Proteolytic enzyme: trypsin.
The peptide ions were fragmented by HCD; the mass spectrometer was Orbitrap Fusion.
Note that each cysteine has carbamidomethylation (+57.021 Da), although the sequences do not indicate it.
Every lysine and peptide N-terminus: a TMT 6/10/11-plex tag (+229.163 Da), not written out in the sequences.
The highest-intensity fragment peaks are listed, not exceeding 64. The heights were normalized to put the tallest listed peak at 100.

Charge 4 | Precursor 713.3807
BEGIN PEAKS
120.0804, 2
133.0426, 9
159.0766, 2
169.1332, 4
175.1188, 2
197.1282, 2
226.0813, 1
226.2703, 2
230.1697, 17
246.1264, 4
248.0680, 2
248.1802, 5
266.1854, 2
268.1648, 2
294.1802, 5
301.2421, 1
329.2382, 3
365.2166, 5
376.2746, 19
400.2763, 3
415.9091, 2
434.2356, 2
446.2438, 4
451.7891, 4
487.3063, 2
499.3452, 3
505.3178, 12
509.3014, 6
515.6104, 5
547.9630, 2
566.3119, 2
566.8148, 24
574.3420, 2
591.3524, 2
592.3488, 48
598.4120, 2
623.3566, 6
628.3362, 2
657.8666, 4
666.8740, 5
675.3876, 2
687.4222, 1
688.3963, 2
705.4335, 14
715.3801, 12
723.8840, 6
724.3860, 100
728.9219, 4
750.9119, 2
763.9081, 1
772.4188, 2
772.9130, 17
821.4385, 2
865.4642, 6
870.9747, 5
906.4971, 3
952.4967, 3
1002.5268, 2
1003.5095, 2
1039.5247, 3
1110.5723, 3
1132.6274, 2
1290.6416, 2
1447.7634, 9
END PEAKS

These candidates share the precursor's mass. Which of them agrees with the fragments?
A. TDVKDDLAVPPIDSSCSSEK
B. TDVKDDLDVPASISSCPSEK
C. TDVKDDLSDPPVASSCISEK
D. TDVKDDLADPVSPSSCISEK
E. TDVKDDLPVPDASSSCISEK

C (TDVKDDLSDPPVASSCISEK).

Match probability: 99%
Identified fragments:
y1 376.2746
y2 505.3178
y3 592.3488
y4 705.4335
y5 865.4642
y6 952.4967
y7 1039.5247
y8 1110.5723
b2 446.2438
b4++ 451.7891
b5++ 509.3014
b6 1132.6274
b6++ 566.8148
b7++ 623.3566
b8++ 666.8740
b9 1447.7634
b9++ 724.3860
b10++ 772.9130
b11++ 821.4385
b12++ 870.9747
b13++ 906.4971
y2-H2O 487.3063
y3-H2O 574.3420
y4-H2O 687.4222
b8-H2O++ 657.8666
b9-H2O++ 715.3801
b10-H2O++ 763.9081
internal-AS 159.0766
internal-PV-CO 169.1332
internal-PV 197.1282
internal-SC 248.0680
internal-PVA 268.1648
internal-PPV 294.1802
internal-PPVA 365.2166
imm. C(cam) 133.0426
cleaved tag 230.1697